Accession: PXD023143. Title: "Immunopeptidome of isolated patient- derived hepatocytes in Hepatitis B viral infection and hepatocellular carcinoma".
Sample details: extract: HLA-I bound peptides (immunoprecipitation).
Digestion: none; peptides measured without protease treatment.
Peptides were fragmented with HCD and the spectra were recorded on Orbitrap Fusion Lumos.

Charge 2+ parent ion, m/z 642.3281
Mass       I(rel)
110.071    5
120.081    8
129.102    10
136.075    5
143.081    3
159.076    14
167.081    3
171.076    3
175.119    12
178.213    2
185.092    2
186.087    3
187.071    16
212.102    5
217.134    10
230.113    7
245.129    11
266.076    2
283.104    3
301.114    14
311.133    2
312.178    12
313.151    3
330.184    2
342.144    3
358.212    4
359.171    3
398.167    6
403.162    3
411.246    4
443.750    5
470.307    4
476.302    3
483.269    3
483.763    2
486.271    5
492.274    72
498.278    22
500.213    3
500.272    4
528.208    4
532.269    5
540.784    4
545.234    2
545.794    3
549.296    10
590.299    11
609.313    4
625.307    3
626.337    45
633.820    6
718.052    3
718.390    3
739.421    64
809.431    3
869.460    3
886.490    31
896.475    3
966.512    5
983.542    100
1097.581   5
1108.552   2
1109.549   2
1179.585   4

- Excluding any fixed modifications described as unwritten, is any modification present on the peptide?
  Modifications to report: none.

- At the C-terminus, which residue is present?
  Arginine, written R.

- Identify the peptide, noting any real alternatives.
  DANPFLQSVHR - 99%

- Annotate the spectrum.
  110.07	immonium H
120.08	immonium F
159.08	a2
175.12	y1
186.09	int AN
187.07	b2
212.10	int NP
217.13	int PF-CO
245.13	int PF
283.10	b3-H2O
301.11	b3
312.18	y2
358.21	int PFL
359.17	int NPF
398.17	b4
411.25	y3
443.75	y7 2+
483.27	y8-H2O 2+
483.76	y8-NH3 2+
486.27	int PFLQ
492.27	y8 2+
498.28	y4
528.21	b5-NH3
540.78	y9-NH3 2+
545.23	b5
549.30	y9 2+
609.31	y5-NH3
626.34	y5
633.82	precursor-NH3 2+
739.42	y6
869.46	y7-NH3
886.49	y7
966.51	y8-NH3
983.54	y8
1097.58	y9

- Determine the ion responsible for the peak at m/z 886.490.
  The signal at m/z 886.490 corresponds to y7, namely the last 7 residues (FLQSVHR), charge 1+.

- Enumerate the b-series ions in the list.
  b2, b3, b4 and b5.